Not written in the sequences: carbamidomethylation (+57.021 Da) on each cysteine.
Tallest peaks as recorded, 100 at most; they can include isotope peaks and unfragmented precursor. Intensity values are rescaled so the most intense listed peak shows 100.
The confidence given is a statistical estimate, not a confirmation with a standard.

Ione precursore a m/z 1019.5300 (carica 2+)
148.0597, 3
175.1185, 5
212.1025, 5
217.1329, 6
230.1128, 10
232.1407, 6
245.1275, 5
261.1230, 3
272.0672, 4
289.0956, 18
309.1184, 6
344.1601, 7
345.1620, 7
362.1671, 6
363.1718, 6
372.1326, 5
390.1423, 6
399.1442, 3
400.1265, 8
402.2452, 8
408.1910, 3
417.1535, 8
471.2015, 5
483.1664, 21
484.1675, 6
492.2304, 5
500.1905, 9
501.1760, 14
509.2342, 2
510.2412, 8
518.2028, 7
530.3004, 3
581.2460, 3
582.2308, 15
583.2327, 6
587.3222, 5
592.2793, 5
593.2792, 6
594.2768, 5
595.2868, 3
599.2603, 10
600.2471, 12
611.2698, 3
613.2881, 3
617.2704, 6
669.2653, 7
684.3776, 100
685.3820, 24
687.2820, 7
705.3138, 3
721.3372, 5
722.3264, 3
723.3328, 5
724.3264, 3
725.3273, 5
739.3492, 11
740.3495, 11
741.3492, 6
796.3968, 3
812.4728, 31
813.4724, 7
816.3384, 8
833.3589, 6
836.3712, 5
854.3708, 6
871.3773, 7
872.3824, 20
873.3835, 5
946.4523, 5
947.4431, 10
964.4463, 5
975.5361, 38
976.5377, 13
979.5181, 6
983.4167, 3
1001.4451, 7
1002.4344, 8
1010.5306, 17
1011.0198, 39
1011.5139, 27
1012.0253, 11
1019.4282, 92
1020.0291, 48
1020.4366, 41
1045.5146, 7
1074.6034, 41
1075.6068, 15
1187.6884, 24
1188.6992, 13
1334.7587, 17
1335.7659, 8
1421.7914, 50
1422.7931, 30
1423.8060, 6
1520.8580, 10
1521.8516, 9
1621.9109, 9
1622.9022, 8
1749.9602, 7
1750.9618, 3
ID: QCQTVSFIVYKPGQGIGR (confidence 99%)
Mods: only the fixed ones | Calculated mass: 2037.0466 Da | Share of listed intensity explained: 60% | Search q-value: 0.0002 | Observed mass: 2037.045 Da | Residues whose order the peaks leave open: Q1-C2, G15-I16
Fragment matches: 175.1185 -> y1, 212.1025 -> internal-QT-H2O, 230.1128 -> internal-QT, 232.1407 -> y2, 272.0672 -> b2-NH3, 289.0956 -> b2, 372.1326 -> internal-CQT-H2O, 390.1423 -> internal-CQT, 399.1442 -> b3-H2O, 400.1265 -> b3-NH3, 402.2452 -> y4, 417.1535 -> b3, 500.1905 -> b4-H2O, 501.1760 -> b4-NH3, 518.2028 -> b4, 530.3004 -> y5, 587.3222 -> y6, 599.2603 -> b5-H2O, 600.2471 -> b5-NH3, 617.2704 -> b5, 684.3776 -> y7, 685.3820 -> y7 isotope, 687.2820 -> b6-NH3, 812.4728 -> y8, 813.4724 -> y8 isotope, 833.3589 -> b7-H2O, 946.4523 -> b8-H2O, 964.4463 -> b8, 975.5361 -> y9, 976.5377 -> y9 isotope, 1010.5306 -> prec-H2O++, 1011.0198 -> prec-NH3++, 1011.5139 -> prec-NH3++ isotope, 1045.5146 -> b9-H2O, 1074.6034 -> y10, 1075.6068 -> y10 isotope, 1187.6884 -> y11, 1188.6992 -> y11 isotope, 1334.7587 -> y12, 1335.7659 -> y12 isotope, 1421.7914 -> y13, 1422.7931 -> y13 isotope, 1423.8060 -> y13 2nd isotope, 1520.8580 -> y14, 1521.8516 -> y14 isotope, 1621.9109 -> y15, 1622.9022 -> y15 isotope, 1749.9602 -> y16, 1750.9618 -> y16 isotope

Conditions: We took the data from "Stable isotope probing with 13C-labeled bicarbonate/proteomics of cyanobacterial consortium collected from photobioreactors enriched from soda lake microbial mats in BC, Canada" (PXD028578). Material from Phormidium sp. OSCR was analysed. Sample details: material: cell pellet; treatment: 13C-bicarbonate (2% 13C); setting: stirred photobioreactor, 16:8 h light:dark. Digestion of the proteins employed trypsin. Instrument: Q Exactive; fragmentation: HCD.